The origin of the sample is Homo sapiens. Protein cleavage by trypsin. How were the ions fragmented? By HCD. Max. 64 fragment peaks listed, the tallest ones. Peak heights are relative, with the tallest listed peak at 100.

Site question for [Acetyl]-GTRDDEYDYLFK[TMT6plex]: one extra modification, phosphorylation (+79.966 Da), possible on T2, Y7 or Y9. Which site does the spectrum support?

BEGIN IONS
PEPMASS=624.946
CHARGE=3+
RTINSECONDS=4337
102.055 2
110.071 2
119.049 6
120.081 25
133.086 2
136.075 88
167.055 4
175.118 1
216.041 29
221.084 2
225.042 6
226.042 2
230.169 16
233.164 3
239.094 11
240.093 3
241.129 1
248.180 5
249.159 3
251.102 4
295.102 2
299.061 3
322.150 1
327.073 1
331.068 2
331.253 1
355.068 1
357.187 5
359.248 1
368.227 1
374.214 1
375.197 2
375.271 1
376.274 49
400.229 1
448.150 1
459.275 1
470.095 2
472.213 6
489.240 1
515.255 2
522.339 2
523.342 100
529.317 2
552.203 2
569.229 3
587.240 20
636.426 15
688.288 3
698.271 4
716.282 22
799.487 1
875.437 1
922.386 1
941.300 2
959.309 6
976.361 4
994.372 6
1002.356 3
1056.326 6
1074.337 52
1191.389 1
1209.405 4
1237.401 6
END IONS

The site is Y7, that is, [Acetyl]-GTRDDEY[Phospho]DYLFK[TMT6plex]. Checked against y(4) at 799.487, b(7) at 959.309 and b(8) at 1074.337: Y7 fits, no fit for Y9. Compatible with b(4) at 472.213, b(5) at 587.240 and b(6) at 716.282: Y7. Not compatible: T2.

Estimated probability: 0.99
Labelled peaks: 102.06 -> imm. E, 120.08 -> imm. F, 136.08 -> imm. Y, 216.04 -> imm. Y(ph), 230.17 -> intact tag, 357.19 -> b(3), 359.25 -> y(1)-NH3, 376.27 -> y(1), 472.21 -> b(4), 523.34 -> y(2), 569.23 -> b(5)-H2O, 587.24 -> b(5), 636.43 -> y(3), 688.29 -> a(6), 698.27 -> b(6)-H2O, 716.28 -> b(6), 799.49 -> y(4), 941.30 -> b(7)-H2O, 959.31 -> b(7), 1056.33 -> b(8)-H2O, 1074.34 -> b(8), 1209.41 -> a(9), 1237.40 -> b(9)